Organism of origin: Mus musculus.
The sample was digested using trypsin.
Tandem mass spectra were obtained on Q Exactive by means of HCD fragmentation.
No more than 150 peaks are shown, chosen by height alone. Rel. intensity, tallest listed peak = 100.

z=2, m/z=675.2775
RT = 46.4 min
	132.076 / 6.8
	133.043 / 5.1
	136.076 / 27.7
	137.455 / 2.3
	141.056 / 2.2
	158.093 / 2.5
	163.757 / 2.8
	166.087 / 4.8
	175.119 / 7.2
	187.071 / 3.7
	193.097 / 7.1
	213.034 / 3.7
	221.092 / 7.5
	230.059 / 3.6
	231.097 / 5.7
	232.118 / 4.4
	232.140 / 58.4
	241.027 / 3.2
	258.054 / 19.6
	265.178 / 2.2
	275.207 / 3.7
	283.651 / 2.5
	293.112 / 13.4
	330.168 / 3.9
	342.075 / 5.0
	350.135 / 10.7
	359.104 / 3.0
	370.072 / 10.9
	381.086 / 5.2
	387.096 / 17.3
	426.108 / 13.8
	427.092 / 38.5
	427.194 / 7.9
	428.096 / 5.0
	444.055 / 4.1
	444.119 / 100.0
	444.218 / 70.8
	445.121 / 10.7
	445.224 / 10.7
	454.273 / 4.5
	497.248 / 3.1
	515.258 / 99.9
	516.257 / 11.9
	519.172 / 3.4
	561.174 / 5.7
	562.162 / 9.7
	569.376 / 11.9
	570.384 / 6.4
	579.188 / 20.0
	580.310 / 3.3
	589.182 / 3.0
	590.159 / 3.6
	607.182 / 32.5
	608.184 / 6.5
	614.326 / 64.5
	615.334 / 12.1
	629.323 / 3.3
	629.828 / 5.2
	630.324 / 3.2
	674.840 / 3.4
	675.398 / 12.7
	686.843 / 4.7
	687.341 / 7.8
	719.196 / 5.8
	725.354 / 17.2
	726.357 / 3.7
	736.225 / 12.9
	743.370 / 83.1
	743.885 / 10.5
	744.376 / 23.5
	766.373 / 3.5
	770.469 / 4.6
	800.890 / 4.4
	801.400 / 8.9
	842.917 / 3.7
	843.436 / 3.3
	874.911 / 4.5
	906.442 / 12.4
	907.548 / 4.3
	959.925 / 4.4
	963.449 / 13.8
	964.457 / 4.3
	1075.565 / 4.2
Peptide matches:
  C[Carbamidomethyl]N[Ammonia-loss]EGYEVAPDGR, probability 75%
Peak labels: {"133.043": "a1", "136.076": "imm(Y)", "158.093": "y1-NH3", "175.119": "y1", "187.071": "int. EG", "193.097": "int. GY-CO", "221.092": "int. GY", "230.059": "a2", "232.140": "y2", "241.027": "b2-NH3", "258.054": "b2", "293.112": "int. YE", "350.135": "int. EGY", "359.104": "a3", "370.072": "b3-NH3", "387.096": "b3", "426.108": "b4-H2O", "427.092": "b4-NH3", "427.194": "y4-NH3", "428.096": "b4-NH3 isotope", "444.119": "b4", "444.218": "y4", "445.121": "b4 isotope", "445.224": "y4 isotope", "497.248": "y5-H2O", "515.258": "y5", "516.257": "y5 isotope", "579.188": "a5", "590.159": "b5-NH3", "607.182": "b5", "608.184": "b5 isotope", "614.326": "y6", "615.334": "y6 isotope", "719.196": "b6-NH3", "725.354": "y7-H2O", "726.357": "y7-H2O isotope", "736.225": "b6", "743.370": "y7", "744.376": "y7 isotope", "963.449": "y9", "964.457": "y9 isotope"}